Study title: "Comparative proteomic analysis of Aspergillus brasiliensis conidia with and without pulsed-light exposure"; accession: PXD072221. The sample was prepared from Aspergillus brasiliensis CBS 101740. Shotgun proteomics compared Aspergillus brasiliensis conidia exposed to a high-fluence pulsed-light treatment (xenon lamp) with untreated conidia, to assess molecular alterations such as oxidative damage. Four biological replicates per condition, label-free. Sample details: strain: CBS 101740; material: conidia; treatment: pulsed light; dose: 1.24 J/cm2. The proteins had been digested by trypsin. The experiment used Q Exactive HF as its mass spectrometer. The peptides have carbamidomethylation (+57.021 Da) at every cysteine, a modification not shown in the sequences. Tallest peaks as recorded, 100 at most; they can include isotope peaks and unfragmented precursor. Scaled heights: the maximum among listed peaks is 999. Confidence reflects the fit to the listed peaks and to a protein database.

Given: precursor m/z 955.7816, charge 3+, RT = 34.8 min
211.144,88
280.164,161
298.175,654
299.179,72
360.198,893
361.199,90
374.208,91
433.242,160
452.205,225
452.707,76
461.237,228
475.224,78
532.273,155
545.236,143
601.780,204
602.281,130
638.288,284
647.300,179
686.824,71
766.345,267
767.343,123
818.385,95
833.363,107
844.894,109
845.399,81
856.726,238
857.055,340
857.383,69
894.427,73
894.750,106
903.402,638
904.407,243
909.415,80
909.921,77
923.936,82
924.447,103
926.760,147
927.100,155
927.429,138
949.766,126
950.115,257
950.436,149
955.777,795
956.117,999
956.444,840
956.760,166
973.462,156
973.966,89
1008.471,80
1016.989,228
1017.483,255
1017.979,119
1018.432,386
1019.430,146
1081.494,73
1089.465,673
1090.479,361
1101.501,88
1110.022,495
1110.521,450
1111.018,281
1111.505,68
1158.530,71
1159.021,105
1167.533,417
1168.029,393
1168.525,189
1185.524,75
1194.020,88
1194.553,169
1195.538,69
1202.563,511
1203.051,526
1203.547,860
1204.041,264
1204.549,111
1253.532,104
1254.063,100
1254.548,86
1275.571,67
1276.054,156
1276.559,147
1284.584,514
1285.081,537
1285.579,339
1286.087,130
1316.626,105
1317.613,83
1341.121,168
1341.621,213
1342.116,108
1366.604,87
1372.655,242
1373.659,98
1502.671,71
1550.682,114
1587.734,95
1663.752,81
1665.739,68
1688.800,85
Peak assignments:
  360.198 y3
  475.224 y4
  638.288 y5
  766.345 y6
  903.402 y7
  452.205 y7 2+
  1018.432 y8
  1089.465 y9
  545.236 y9 2+
  1202.563 y10
  601.780 y10 2+
  1372.655 y12
  686.824 y12 2+
  1587.734 y14
  1688.800 y15
  844.894 y15 2+
  909.415 y16 2+
  973.462 y17 2+
  1016.989 y18 2+
  1081.494 y19 2+
  1110.022 y20 2+
  1167.533 y21 2+
  1284.584 y23 2+
  856.726 y23 3+
  1341.121 y24 2+
  926.760 y25 3+
  298.175 b3
  461.237 b4
  532.273 b5
  647.300 b6
  833.363 b8
  1550.682 b15
  1663.752 b16
  924.447 b18 2+
  1185.524 y10-NH3
  1008.471 y18-NH3 2+
  1101.501 y20-NH3 2+
  1158.530 y21-H2O 2+
  1194.020 y22-H2O 2+
  1194.553 y22-NH3 2+
  1275.571 y23-H2O 2+
  1276.054 y23-NH3 2+
  280.164 b3-H2O
  433.242 a4
  949.766 prec-H2O 3+
  950.115 prec-NH3 3+
  955.777 prec 3+
  211.144 internal PI
  374.208 internal PIY
  299.179 b3 isotope
  361.199 y3 isotope
  452.707 y7 2+ isotope
  602.281 y10 2+ isotope
  767.343 y6 isotope
  845.399 y15 2+ isotope
  857.055 y23 3+ isotope
  857.383 y23 3+ 2nd isotope
  904.407 y7 isotope
  909.921 y16 2+ isotope
  927.100 y25 3+ isotope
  927.429 y25 3+ 2nd isotope
  956.117 prec 3+ isotope
  956.444 prec 3+ 2nd isotope
  973.966 y17 2+ isotope
  1017.483 y18 2+ isotope
  1017.979 y18 2+ 2nd isotope
  1019.430 y8 isotope
  1110.521 y20 2+ isotope
  1111.018 y20 2+ 2nd isotope
  1168.029 y21 2+ isotope
  1168.525 y21 2+ 2nd isotope
  1276.559 y23-NH3 2+ isotope
  1285.081 y23 2+ isotope
  1285.579 y23 2+ 2nd isotope
  1286.087 y23 2+ 3rd isotope
  1341.621 y24 2+ isotope
  1342.116 y24 2+ 2nd isotope
  1373.659 y12 isotope
Best hit: SPIYADGESKETSQGIIADHQYDGQR, 99%
Mods: none | Monoisotopic mass: 2864.3213 Da | Error: +0.6 ppm | Explained intensity: 83% | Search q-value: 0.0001 | Protein's organism: Aspergillus brasiliensis | Measured neutral mass: 2864.323 Da